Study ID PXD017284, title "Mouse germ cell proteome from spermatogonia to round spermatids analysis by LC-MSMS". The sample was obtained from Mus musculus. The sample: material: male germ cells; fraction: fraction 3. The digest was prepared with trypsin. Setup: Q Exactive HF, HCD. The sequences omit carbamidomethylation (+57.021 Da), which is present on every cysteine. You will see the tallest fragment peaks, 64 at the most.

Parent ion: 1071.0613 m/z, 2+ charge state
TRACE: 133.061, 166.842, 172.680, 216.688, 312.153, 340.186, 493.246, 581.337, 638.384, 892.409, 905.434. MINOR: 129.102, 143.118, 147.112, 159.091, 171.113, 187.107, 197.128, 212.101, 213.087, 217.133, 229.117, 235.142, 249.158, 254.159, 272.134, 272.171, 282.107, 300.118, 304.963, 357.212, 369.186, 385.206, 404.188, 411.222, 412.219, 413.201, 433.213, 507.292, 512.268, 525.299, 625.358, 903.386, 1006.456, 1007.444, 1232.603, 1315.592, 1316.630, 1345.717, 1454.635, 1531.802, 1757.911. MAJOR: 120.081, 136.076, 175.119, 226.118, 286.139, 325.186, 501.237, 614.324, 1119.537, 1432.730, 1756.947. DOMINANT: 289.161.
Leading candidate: GLDVPQVSLIINYDLPN[Deamidated]NR
Match probability: 98%
Calculated monoisotopic mass: 2140.1164 Da; Share of listed intensity explained: 62%; Bond coverage: 14 of 18; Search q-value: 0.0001; Observed mass: 2140.108 Da
Assigned peaks: 136.076: imm. Y | 143.118: a2 | 171.113: b2 | 175.119: y1 | 187.107: int(VS) | 197.128: int(VP) | 213.087: int(PN[Deamidated]) | 226.118: int(PQ) | 229.117: int(LD) | 272.134: y2-NH3 | 286.139: b3 | 289.161: y2 | 312.153: int(DVP) | 325.186: int(VPQ) | 357.212: a4 | 385.206: b4 | 404.188: y3 | 412.219: int(PQVS) | 501.237: y4 | 525.299: int(PQVSL) | 614.324: y5 | 638.384: int(PQVSLI) | 892.409: y7 | 1006.456: y8 | 1119.537: y9 | 1345.717: y11 | 1432.730: y12 | 1531.802: y13